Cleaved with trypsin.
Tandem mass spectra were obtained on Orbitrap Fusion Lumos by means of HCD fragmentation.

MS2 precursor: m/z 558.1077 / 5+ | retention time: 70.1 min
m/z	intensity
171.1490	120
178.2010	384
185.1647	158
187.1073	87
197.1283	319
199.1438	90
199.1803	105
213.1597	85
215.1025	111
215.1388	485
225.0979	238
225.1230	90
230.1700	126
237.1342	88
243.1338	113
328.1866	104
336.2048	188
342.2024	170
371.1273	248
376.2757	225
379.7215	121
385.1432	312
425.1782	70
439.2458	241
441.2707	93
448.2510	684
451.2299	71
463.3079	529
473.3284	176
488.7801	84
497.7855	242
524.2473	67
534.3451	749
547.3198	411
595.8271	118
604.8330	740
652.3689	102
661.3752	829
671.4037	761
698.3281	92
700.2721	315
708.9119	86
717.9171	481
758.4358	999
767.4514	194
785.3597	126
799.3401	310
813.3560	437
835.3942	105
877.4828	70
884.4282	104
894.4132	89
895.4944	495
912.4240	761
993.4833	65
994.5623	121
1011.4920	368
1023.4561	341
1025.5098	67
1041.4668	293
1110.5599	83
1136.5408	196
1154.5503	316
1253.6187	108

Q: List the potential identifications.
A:
  ELVDTAHSMGIVVLLDVVHSHASK(tmt) 0.99

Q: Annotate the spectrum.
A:
- 171.1490: VV-CO internal
- 185.1647: LV-CO internal
- 187.1073: VD-CO internal
- 199.1438: VV internal
- 213.1597: LV internal
- 215.1025: VD internal
- 215.1388: a2+
- 225.0979: HS internal
- 225.1230: b2-H2O+
- 230.1700: intact tag
- 237.1342: VH internal
- 243.1338: b2+
- 328.1866: LVD internal
- 336.2048: y4++
- 342.2024: b3+
- 376.2757: y1+
- 379.7215: y5++
- 425.1782: DTAH internal
- 439.2458: y6-H2O++
- 441.2707: VLLD internal
- 448.2510: y6++
- 451.2299: DVVH internal
- 463.3079: y2+
- 488.7801: y7-H2O++
- 497.7855: y7++
- 534.3451: y3+
- 547.3198: y8++
- 595.8271: y9-H2O++
- 604.8330: y9++
- 652.3689: y10-H2O++
- 661.3752: y10++
- 671.4037: y4+
- 708.9119: y11-H2O++
- 717.9171: y11++
- 758.4358: y5+
- 767.4514: y12++
- 835.3942: b8-H2O+
- 877.4828: y6-H2O+
- 895.4944: y6+
- 994.5623: y7+
- 1023.4561: b10-H2O+
- 1041.4668: b10+
- 1136.5408: b11-H2O+
- 1154.5503: b11+
- 1253.6187: b12+

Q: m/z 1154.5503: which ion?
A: m/z 1154.5503 = b11+; the first 11 residues (ELVDTAHSMGI), charge 1+.

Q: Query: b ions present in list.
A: b2, b3, b10, b11 and b12.

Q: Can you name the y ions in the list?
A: y1, y2, y3, y4, y5, y6, y7, y8, y9, y10, y11 and y12.

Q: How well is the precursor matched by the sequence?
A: The calculated value is m/z 558.1073, and the resulting error is +0.8 ppm.